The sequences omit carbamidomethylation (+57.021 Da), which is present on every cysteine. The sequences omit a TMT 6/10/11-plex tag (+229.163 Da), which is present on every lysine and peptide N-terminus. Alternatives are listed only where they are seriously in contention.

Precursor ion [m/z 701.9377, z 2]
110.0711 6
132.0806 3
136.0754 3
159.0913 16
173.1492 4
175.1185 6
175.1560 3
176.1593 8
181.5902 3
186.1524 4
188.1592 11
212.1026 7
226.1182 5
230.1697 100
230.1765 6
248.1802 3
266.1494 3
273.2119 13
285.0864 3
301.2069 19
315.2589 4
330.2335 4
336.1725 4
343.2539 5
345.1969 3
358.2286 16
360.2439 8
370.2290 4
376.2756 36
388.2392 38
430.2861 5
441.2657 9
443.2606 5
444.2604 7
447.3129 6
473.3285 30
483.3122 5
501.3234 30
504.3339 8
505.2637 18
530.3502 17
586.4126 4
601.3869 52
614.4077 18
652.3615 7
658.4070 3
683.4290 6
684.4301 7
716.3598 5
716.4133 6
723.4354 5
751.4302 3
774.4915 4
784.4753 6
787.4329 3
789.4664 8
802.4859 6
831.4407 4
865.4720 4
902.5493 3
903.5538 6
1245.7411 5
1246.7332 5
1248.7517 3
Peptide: ASLLSTPGAK
Reliability: 99%
Mods: only the fixed ones
Monoisotopic mass: 1401.8597 Da
Precursor error: +0.8 ppm
Share of listed intensity explained: 64%
Bonds covered: 8 of 9
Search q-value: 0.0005
Fragment matches: y1 = 376.2756 | y2 = 447.3129 | y3 = 504.3339 | y4 = 601.3869 | y6 = 789.4664 | y7 = 902.5493 | b1 = 301.2069 | b2 = 388.2392 | b3 = 501.3234 | b4 = 614.4077 | b6 = 802.4859 | y2-NH3 = 430.2861 | y5-H2O = 684.4301 | y7-NH3++ = 443.2606 | b2-H2O = 370.2290 | b3-H2O = 483.3122 | b5-H2O = 683.4290 | b6-H2O = 784.4753 | a1 = 273.2119 | a2 = 360.2439 | a3 = 473.3285 | a4 = 586.4126 | a6 = 774.4915 | internal-PGA = 226.1182 | cleaved tag = 230.1697

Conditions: The sample comes from Sus scrofa domesticus. Sample conditions: material: lung tissue; tmt mix: control and hydrogen sulfide inhalation lung samples; fraction: fraction 4. Proteins were cut into peptides with trypsin. Run on Orbitrap Fusion Lumos, fragmented with HCD.